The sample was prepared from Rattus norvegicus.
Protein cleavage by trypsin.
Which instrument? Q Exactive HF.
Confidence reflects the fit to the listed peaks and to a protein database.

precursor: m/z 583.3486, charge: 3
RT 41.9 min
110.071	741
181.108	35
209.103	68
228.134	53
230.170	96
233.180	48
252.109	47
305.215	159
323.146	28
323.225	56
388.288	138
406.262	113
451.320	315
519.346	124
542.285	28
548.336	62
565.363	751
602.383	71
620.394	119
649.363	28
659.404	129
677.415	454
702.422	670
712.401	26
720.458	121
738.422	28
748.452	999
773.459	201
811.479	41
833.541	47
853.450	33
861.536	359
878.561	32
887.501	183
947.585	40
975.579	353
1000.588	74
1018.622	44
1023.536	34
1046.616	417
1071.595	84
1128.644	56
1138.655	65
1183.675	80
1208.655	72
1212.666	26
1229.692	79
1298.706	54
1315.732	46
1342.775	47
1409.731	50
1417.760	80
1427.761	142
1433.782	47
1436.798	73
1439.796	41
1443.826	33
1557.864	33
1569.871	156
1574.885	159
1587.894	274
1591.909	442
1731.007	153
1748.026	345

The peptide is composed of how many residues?
11 residues in total.

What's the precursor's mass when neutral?
M = (m/z − 1.00728) × 3 = 1747.024 Da.

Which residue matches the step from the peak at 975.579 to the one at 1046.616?
Peak-to-peak difference 71.037; matches alanine (A), residue mass 71.037.

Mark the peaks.
y1 451.320 | y2 565.363 | y3 702.422 | y4 773.459 | y5 887.501 | y6 1000.588 | y8 1128.644 | y9 1229.692 | y10 1342.775 | b1 406.262 | b2 519.346 | b3 620.394 | b4 677.415 | b5 748.452 | b6 861.536 | b7 975.579 | b8 1046.616 | b9 1183.675 | b10++ 649.363 | y2-NH3 548.336 | y9-NH3 1212.666 | b3-H2O 602.383 | b4-H2O 659.404 | a5 720.458 | a6 833.541 | a7 947.585 | a8 1018.622 | parent 1748.026 | internal-AH-CO 181.108 | internal-AH 209.103 | internal-LN 228.134 | internal-HN 252.109 | internal-NAH 323.146 | imm. H 110.071 | tag ion 305.215

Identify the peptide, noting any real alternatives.
[+304.2071]-TLTGALNAHNK[+304.2071], 99%

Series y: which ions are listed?
y1, y2, y3, y4, y5, y6, y8, y9 and y10.

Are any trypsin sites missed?
Zero missed sites.